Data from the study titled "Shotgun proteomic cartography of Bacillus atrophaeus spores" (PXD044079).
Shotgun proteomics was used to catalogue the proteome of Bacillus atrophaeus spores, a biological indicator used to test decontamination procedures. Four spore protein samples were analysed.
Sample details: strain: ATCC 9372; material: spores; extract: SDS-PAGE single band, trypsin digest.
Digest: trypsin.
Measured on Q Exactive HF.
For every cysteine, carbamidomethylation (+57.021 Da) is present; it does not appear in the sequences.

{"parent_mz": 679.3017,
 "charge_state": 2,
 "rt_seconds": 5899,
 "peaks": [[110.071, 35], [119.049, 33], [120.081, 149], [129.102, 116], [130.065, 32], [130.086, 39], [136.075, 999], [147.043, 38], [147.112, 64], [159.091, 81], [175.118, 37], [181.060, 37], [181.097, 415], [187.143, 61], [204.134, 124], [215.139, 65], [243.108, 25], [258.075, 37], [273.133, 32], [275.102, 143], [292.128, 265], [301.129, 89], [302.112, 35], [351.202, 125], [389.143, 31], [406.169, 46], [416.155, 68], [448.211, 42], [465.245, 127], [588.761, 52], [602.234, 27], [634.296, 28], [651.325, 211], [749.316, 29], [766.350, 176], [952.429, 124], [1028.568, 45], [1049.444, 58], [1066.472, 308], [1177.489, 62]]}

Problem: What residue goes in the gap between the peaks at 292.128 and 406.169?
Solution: The distance between the peaks is 114.041, which fits the residue mass of asparagine (N), 114.043.

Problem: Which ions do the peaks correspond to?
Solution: {"147.112": "y1 +K", "204.134": "y2 +G", "351.202": "y3 +F", "465.245": "y4 +N", "651.325": "y5 +W", "766.350": "y6 +D", "952.429": "y7 +W", "1066.472": "y8 +N", "292.128": "b2 +YQ", "406.169": "b3 +N", "129.102": "y1-H2O", "130.086": "y1-NH3", "634.296": "y5-NH3", "749.316": "y6-NH3", "1049.444": "y8-NH3", "588.761": "y9-H2O++", "275.102": "b2-NH3", "389.143": "b3-NH3", "243.108": "QN internal", "273.133": "NW-CO internal", "301.129": "NW internal", "302.112": "WD internal", "416.155": "NWD internal", "602.234": "NWDW internal", "120.081": "imm. F", "136.075": "imm. Y", "159.091": "imm. W"}

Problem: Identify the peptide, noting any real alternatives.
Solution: YQNWDWNFGK (prob. 0.99)

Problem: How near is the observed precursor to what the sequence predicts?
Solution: The expected m/z is 679.3016, making the error +0.1 ppm.

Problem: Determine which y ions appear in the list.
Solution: y1, y2, y3, y4, y5, y6, y7 and y8.

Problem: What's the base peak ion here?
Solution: The peak at m/z 136.075 is the ion imm. Y, which here means the immonium ion of tyrosine.